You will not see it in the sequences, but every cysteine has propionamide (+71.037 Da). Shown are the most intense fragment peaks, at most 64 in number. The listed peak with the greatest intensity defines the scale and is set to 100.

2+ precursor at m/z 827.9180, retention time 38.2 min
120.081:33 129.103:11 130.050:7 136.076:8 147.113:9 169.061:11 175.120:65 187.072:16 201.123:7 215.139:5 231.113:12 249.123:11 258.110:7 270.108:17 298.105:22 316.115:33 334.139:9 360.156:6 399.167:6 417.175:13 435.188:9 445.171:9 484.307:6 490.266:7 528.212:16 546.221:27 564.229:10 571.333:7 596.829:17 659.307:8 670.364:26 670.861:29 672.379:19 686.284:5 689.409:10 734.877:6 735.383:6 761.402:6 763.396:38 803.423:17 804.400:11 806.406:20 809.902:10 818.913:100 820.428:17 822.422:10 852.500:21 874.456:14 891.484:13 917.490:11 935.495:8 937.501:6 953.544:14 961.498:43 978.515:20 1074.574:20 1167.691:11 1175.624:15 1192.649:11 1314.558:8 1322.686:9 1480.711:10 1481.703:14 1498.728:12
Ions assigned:
175.120  y1 +R
689.409  y6
891.484  y8 +AM
978.515  y9 +S
1192.649  y11 +TL
596.829  y11^2+
670.364  y12^2+ +F
763.396  y14^2+ +GE
187.072  b2 +EG
316.115  b3 +E
564.229  b5 +FT
1480.711  b14
571.333  y5-NH3
672.379  y6-NH3
803.423  y7-NH3
874.456  y8-NH3
961.498  y9-NH3
1074.574  y10-NH3
1175.624  y11-NH3
1322.686  y12-NH3
169.061  b2-H2O
298.105  b3-H2O
445.171  b4-H2O
546.221  b5-H2O
659.307  b6-H2O
818.913  precursor-H2O^2+
201.123  internal-LS
215.139  internal-TL
231.113  internal-FT-H2O
249.123  internal-FT
334.139  internal-GEF
435.188  internal-GEFT
120.081  immonium F
670.861  y12^2+ M+1
1481.703  b14 M+1
Suggested sequence: EGEFTLSAMTSGIRR (0.99)
PTMs: none
Elemental formula: C69H115N21O24S
Calculated mass: 1653.8145 Da
Share of listed intensity explained: 71%
Bond coverage: 9 of 14
Measured neutral mass: 1653.821 Da
Order not fixed by the main ion series: A8-M9, T10-R14

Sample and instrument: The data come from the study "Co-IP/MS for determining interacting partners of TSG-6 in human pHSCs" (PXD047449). The sample was sourced from Homo sapiens. Digestion of the proteins employed trypsin. Instrument = Orbitrap Fusion; fragmentation = HCD.